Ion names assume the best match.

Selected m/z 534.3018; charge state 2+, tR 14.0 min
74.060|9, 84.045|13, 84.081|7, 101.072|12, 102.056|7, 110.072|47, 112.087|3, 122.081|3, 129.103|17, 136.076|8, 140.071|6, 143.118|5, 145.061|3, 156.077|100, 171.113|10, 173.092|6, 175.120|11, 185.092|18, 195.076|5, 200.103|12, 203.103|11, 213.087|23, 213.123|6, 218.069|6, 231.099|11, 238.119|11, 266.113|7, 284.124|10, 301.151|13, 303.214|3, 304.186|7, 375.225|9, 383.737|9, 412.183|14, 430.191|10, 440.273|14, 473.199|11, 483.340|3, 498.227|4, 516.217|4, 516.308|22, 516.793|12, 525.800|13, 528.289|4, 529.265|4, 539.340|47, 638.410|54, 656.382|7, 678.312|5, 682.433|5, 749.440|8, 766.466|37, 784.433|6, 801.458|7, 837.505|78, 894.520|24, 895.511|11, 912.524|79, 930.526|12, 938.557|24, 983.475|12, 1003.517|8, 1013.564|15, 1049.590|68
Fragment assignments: 74.060 Imm-T | 84.045 Imm-E-H2O | 84.081 Imm-K-NH3 | 101.072 Imm-Q | 102.056 a1+ | 110.072 Imm-H | 112.087 Imm-R-NH3 | 156.077 y1+ | 173.092 int TA | 200.103 int AQ | 203.103 a2+ | 213.087 b2-H2O+ | 231.099 b2+ | 284.124 b3-H2O+ | 301.151 int TAQ | 375.225 y6-NH3++ | 383.737 y6++ | 412.183 b4-H2O+ | 430.191 b4+ | 440.273 y3+ | 483.340 int VVRK | 529.265 b5+ | 539.340 y4+ | 638.410 y5+ | 749.440 y6-NH3+ | 766.466 y6+ | 784.433 b7+ | 837.505 y7+ | 894.520 b8-H2O+ | 895.511 b8-NH3+ | 912.524 b8+ | 938.557 y8+
Putative peptide: ETAQVVRKH
Confidence: 0.99
Not ruled out: n/a
PTMs: none; Molecular formula: C45H78N16O14; Precursor mass error: +0.7 ppm; Bonds covered: 8 of 8; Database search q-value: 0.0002; From protein: Pericentrin (PCNT, O95613); Position in protein: 1301-1309; Taxon: Homo sapiens; Residues whose order the peaks leave open: none

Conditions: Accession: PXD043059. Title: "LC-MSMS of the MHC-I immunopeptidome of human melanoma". The sample comes from Homo sapiens. Recorded for this sample: extract: MHC class I immunoprecipitated peptides. No protease digestion was performed before the peptides were measured. Instrument: orbitrap.